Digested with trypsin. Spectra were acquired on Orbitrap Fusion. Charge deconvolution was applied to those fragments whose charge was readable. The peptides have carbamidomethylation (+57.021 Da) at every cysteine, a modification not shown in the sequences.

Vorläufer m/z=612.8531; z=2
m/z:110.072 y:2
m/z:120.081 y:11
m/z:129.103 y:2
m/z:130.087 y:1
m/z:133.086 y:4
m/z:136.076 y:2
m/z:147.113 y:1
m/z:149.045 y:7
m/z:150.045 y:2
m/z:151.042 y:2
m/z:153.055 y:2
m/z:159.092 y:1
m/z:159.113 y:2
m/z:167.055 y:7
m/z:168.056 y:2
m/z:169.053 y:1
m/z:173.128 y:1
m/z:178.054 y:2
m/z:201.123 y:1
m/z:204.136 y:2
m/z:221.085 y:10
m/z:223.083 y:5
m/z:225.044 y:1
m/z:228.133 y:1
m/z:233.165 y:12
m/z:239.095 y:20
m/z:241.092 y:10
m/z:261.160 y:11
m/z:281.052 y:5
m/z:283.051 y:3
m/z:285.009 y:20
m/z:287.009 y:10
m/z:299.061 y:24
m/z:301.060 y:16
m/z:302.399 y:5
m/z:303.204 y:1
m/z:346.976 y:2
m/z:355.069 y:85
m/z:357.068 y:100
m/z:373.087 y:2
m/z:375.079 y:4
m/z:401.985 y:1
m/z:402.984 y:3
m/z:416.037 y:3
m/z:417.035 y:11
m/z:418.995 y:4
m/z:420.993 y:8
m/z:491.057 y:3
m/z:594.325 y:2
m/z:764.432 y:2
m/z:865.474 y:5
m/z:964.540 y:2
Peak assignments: 147.113 (y1 +K) | 204.136 (y2 +G) | 303.204 (y3 +V) | 594.325 (y6 +SGF) | 764.432 (y8 +GL) | 865.474 (y9 +T) | 964.540 (y10 +V) | 261.160 (b2 +LF) | 129.103 (y1-H2O) | 130.087 (y1-NH3) | 233.165 (a2) | 120.081 (Imm-F)
Rank 1: LFVTGLSGFVGK (high)
Mods: none | Chemical formula: C59H93N13O15 | Theoretical neutral mass: 1223.6914 Da | Explained intensity: 12% | Backbone bonds with an ion: 7 of 11 | Observed mass: 1223.692 Da | Residues the ladder does not order: L1-F2, G5-L6, S7-F9